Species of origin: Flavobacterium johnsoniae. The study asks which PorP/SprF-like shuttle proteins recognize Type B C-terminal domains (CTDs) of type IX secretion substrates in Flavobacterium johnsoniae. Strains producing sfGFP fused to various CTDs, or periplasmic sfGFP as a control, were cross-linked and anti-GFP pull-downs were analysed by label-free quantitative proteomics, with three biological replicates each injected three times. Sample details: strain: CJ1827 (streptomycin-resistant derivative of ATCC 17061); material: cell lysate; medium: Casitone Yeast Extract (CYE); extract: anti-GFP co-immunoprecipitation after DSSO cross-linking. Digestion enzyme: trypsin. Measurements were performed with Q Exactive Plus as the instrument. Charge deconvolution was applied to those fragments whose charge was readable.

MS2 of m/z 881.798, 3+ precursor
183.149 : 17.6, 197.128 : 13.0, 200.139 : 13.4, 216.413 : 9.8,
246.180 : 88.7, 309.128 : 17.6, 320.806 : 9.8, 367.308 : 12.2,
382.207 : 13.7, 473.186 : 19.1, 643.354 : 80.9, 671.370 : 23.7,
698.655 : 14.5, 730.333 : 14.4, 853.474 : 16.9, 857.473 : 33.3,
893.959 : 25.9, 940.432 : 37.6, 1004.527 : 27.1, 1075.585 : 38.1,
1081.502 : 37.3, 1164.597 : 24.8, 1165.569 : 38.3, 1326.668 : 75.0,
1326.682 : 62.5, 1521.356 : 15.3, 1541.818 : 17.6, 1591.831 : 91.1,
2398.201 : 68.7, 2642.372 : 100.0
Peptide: KVQLSDSVFAIEPNNH(+57.02)AVYLDVK [20%]; KVQLSDSVFAIEPNNHAVYLD(+57.02)VK [15%]
Assignments under the best match:
246.180 y2
671.370 b6
857.473 b8
893.959 y15++
1004.527 b9
1075.585 b10
1326.682 y11
2398.201 b21